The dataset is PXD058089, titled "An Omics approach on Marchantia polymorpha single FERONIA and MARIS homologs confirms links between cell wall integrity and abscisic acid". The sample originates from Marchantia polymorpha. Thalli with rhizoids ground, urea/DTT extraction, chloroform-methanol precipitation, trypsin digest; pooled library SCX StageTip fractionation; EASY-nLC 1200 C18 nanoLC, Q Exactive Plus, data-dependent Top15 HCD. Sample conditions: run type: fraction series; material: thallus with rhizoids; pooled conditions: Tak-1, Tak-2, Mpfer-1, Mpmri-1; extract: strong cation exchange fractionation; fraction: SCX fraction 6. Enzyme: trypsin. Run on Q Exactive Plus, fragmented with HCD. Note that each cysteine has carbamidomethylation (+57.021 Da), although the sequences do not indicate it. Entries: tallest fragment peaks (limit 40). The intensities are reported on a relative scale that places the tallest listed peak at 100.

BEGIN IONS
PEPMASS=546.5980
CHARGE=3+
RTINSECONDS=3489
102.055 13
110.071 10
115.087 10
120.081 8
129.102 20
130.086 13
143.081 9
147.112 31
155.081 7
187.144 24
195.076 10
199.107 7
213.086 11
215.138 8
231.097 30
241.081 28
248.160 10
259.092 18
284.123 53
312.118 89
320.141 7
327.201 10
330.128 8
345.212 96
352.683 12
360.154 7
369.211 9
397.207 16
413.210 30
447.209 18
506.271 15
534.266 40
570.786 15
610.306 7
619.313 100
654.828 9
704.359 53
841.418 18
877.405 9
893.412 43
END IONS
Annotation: y1 +K 147.112; y2 +T 248.160; y3 +P 345.212; y6 +PFD 704.359; y6++ 352.683; y7 +H 841.418; y10++ +GEI 570.786; y11++ +P 619.313; y12++ +A 654.828; b2 +EE 259.092; b3 +A 330.128; y1-H2O 129.102; y1-NH3 130.086; y3-H2O 327.201; y11-H2O++ 610.306; b2-H2O 241.081; b3-H2O 312.118; a1 102.055; a2 231.097; internal-AA-CO 115.087; internal-AA 143.081; internal-PG 155.081; internal-PT 199.107; internal-DP 213.086; internal-PGE 284.123; internal-PFD 360.154; internal-PGEI 397.207; internal-PGEIH 534.266; imm. H 110.071; imm. F 120.081
Top hit: EEAAPGEIHPFDPTK
Estimated probability: 0.99
Molecular formula: C73H108N18O25 | Calculated monoisotopic mass: 1636.7733 Da | Mass error: -0.7 ppm | Cleavages seen: 9 of 14 | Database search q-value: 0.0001 | Protein: Eukaryotic translation initiation factor 2 subunit beta (AXG93_1024s1010, A0A176VPK6) | Protein positions: 15-29 | Observed mass: 1636.772 Da | Order not fixed by the main ion series: G6-I8, P10-D12